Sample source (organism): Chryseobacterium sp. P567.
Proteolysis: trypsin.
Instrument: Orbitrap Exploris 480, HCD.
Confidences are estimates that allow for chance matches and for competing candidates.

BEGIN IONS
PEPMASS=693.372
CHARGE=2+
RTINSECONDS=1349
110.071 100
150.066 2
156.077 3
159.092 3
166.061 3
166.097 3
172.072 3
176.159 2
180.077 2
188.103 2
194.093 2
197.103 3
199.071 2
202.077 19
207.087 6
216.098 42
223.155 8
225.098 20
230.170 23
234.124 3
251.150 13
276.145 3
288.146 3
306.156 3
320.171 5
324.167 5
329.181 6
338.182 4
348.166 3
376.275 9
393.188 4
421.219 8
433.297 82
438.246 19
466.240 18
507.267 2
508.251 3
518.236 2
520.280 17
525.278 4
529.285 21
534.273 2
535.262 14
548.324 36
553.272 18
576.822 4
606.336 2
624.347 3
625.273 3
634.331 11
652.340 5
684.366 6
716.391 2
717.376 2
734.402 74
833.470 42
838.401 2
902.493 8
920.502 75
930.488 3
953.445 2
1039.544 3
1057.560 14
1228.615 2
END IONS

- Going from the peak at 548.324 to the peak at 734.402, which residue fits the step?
  The difference is 186.078, which corresponds to tryptophan (W), residue mass 186.079.

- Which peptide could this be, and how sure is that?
    TNLHSVWDGK(tmt) 99%

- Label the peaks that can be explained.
  376.275 is y1, 433.297 is y2, 548.324 is y3, 734.402 is y4, 833.470 is y5, 920.502 is y6, 1057.560 is y7, 529.285 is y7^2, 216.098 is b2, 329.181 is b3, 466.240 is b4, 553.272 is b5, 652.340 is b6, 953.445 is b8, 716.391 is y4-H2O, 717.376 is y4-NH3, 902.493 is y6-H2O, 1039.544 is y7-H2O, 520.280 is y7-H2O^2, 576.822 is y8-H2O^2, 199.071 is b2-NH3, 535.262 is b5-H2O, 634.331 is b6-H2O, 188.103 is a2, 438.246 is a4, 525.278 is a5, 624.347 is a6, 684.366 is precursor-H2O^2, 197.103 is int. HS-CO, 207.087 is int. HS-H2O, 223.155 is int. LH-CO, 225.098 is int. HS, 251.150 is int. LH, 306.156 is int. HSV-H2O, 320.171 is int. LHS-H2O, 324.167 is int. HSV, 338.182 is int. LHS, 110.071 is imm. H, 159.092 is imm. W, 230.170 is whole tag

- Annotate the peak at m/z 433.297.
  m/z 433.297 is y2: the last 2 residues (GK), charge 1+.

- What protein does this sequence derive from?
  S1/P1 Nuclease (AOB46_11540, A0A0N1KSX2, Chryseobacterium indologenes), residues 167 to 176; number of other genes with the same peptide: 2.